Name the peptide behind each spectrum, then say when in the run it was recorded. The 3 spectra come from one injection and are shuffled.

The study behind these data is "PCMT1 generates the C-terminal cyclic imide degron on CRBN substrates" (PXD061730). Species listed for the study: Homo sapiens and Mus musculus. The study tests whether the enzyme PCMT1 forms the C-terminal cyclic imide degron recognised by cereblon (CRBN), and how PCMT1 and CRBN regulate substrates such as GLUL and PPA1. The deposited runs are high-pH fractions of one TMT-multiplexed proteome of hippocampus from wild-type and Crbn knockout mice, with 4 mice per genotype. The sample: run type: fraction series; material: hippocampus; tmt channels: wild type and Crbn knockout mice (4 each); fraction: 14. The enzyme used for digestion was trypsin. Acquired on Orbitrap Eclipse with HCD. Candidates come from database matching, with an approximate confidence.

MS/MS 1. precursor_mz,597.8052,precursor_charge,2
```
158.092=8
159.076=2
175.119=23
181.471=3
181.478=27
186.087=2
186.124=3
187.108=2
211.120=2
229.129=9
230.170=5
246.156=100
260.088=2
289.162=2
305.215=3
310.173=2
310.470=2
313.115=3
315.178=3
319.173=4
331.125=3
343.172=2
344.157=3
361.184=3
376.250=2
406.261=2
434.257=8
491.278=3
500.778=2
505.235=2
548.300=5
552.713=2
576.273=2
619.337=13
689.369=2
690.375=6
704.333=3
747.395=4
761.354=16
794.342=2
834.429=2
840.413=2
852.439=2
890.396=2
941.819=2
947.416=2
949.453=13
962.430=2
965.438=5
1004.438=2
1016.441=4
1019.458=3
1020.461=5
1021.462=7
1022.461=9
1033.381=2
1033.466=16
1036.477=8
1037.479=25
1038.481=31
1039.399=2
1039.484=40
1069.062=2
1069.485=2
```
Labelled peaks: y2 = 246.156, y1 = 175.119, y9 = 761.354, b8 = 949.453, b4 = 619.337, y2-NH3 = 229.129, y1-NH3 = 158.092, b1 = 434.257, b5 = 690.375, b3 = 548.300, b6 = 747.395, y8 = 704.333, internal AGSN[Deamidated] = 331.125, y3 = 361.184, cleaved tag = 305.215, y3-NH3 = 344.157, b2 = 491.278, y5 = 505.235, internal GSN[Deamidated] = 260.088, y3-H2O = 343.172, a1 = 406.261, y6 = 576.273, internal GGA = 186.087, b7 = 834.429
ID: [TMTpro]-EGGAAGSN[Deamidated]AR (almost certain)
Retention time: 29.5 min

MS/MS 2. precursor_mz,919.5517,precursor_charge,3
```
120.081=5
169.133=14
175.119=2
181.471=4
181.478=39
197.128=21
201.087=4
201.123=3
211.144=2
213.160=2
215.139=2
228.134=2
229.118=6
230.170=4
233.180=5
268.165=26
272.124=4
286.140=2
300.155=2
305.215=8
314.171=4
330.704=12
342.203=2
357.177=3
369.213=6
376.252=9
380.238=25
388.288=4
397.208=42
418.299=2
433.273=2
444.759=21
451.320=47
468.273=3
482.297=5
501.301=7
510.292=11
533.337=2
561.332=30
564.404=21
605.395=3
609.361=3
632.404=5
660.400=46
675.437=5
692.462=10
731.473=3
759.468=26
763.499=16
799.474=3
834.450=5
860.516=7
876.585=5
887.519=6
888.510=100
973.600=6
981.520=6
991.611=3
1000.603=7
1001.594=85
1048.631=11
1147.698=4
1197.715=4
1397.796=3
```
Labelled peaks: b6 = 888.510, b7 = 1001.594, y1 = 451.320, b4 = 660.400, internal PVAE = 397.208, b3 = 561.332, internal PVA = 268.165, b5 = 759.468, internal PV = 197.128, y2 = 564.404, y4 = 763.499, internal PV-CO = 169.133, internal PVAEI = 510.292, y7 = 1048.631, y3 = 692.462, b1 = 376.252, cleaved tag = 305.215, a6 = 860.516, y6-H2O = 973.600, internal VQ[Deamidated] = 229.118, y3-NH3 = 675.437, a4 = 632.404, y5 = 876.585, internal AE = 201.087, y8 = 1147.698, internal VGD = 272.124, internal AEI = 314.171, b9 = 1197.715, internal VQ[Deamidated]-CO = 201.123, b11 = 1397.796, internal PVAEIV = 609.361, internal GDIA = 357.177, y6 = 991.611, a5 = 731.473, b2 = 433.273, internal IP = 211.144, internal VQ[Deamidated]I = 342.203, internal VAE = 300.155, a3 = 533.337, internal QV = 228.134, internal GDI = 286.140, internal IV = 213.160
ID: [TMTpro]-AGQVVQ[Deamidated]IPVAEIVVGDIAQIK[TMTpro] (almost certain)
Retention time: 169.8 min

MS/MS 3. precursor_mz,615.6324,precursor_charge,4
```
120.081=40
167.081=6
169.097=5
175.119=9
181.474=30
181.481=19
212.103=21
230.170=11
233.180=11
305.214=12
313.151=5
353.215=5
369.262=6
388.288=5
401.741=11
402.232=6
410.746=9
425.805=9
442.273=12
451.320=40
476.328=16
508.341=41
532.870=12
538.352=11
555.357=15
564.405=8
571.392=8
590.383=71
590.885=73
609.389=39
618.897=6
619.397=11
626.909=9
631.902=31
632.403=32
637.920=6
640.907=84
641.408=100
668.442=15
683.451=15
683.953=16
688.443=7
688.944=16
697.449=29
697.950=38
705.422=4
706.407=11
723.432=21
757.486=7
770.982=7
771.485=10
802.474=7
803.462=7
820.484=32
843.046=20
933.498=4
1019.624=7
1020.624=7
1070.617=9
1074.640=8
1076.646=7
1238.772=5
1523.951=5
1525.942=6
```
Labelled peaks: b6 2+ M+1 = 641.408, b6 2+ = 640.907, b5 2+ M+1 = 590.885, b5 2+ = 590.383, y2 = 508.341, y1 = 451.320, imm F = 120.081, y3 = 609.389, b7 2+ M+1 = 697.950, y5 = 820.484, b6-H2O 2+ M+1 = 632.403, b6-H2O 2+ = 631.902, b7 2+ = 697.449, internal PN = 212.103, y4 = 723.432, b3 2+ = 476.328, b4 2+ = 532.870, cleaved tag = 305.214, y4-NH3 = 706.407, y5-H2O 2+ = 401.741, b8 2+ M+1 = 771.485, b2 2+ = 425.805, y5 2+ = 410.746, y5-H2O = 802.474, y5-NH3 = 803.462, b8 2+ = 770.982, b7-H2O 2+ = 688.443, b1 2+ = 369.262, y5-NH3 2+ = 402.232, internal PNT = 313.151, y4-H2O 2+ = 353.215, y4-H2O = 705.422
ID: [TMTpro]-K[TMTpro]LTLDTIFVPNTGK[TMTpro] (almost certain)
Retention time: 149.5 min